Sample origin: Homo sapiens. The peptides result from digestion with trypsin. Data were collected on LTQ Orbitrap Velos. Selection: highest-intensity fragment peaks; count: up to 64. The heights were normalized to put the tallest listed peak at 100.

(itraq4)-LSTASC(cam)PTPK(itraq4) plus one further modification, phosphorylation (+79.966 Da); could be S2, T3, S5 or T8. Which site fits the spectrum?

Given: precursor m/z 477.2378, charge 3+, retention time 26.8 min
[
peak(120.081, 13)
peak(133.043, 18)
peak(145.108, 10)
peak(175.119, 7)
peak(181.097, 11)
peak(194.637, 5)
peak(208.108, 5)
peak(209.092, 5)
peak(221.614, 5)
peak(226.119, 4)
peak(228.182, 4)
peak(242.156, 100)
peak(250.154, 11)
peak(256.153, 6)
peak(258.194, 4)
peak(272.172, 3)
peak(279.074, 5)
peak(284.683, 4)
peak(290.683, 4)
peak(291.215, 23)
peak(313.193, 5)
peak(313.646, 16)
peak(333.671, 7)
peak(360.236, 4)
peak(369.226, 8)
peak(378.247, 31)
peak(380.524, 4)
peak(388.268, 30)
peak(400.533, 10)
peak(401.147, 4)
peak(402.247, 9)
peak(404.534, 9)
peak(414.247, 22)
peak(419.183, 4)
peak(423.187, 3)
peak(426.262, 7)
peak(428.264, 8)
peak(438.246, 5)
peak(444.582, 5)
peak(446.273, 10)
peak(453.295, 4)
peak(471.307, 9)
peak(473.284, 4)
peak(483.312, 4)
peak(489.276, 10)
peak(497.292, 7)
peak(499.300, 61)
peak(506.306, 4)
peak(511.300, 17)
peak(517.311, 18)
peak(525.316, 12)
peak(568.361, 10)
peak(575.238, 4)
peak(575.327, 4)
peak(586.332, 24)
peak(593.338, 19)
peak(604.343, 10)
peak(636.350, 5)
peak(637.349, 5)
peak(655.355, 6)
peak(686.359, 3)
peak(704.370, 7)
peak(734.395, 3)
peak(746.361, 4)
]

T8 is the modified position, so the peptide reads (itraq4)-LSTASC(cam)PT(ph)PK(itraq4). Localization to T8 is in line with y4²⁺ at 333.671 and b5 at 604.343; localization to S5 is not. Modification at T8 explains b3 at 446.273, b4 at 517.311 and b5 at 604.343; modification at T3 does not. b3 at 446.273, b4 at 517.311 and b5 at 604.343: consistent with T8, not with S2.

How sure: 0.99
Ions assigned: 133.043 [imm(C(cam))] | 145.108 [intact tag] | 194.637 [y2²⁺] | 258.194 [b1] | 284.683 [y4-H3PO4²⁺] | 291.215 [y1] | 333.671 [y4²⁺] | 388.268 [y2] | 428.264 [b3-H2O] | 444.582 [p-H3PO4³⁺] | 446.273 [b3] | 471.307 [y3-H3PO4] | 499.300 [b4-H2O] | 517.311 [b4] | 568.361 [y4-H3PO4] | 586.332 [b5-H2O] | 604.343 [b5] | 746.361 [b6-H2O]